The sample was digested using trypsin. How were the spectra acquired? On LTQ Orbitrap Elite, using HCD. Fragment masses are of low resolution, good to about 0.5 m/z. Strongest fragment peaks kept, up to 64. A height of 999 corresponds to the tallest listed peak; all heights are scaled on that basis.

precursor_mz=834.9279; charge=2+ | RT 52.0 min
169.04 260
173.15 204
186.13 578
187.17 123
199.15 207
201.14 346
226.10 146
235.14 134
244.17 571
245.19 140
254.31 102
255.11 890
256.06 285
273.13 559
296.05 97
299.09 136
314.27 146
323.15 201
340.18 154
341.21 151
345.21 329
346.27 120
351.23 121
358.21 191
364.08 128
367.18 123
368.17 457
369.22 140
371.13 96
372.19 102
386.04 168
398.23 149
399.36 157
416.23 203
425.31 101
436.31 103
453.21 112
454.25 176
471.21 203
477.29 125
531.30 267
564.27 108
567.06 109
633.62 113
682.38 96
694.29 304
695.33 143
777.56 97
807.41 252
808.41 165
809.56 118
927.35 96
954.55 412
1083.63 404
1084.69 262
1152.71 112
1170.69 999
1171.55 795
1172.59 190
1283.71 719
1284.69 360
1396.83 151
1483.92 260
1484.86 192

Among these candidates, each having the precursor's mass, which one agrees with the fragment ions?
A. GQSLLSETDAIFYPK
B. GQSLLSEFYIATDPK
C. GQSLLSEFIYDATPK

Candidate C.

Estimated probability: 99%
Fragment matches: 169.04 = b2-17; 186.13 = b2; 226.10 = y2-18; 244.17 = y2; 255.11 = b3-18; 273.13 = b3; 345.21 = y3; 358.21 = a4; 368.17 = b4-18; 398.23 = y4-18; 416.23 = y4; 531.30 = y5; 694.29 = y6; 695.33 = y6 13C; 807.41 = y7; 808.41 = y7 13C; 954.55 = y8; 1083.63 = y9; 1084.69 = y9 13C; 1170.69 = y10; 1171.55 = y10 13C; 1283.71 = y11; 1284.69 = y11 13C; 1396.83 = y12; 1483.92 = y13; 1484.86 = y13 13C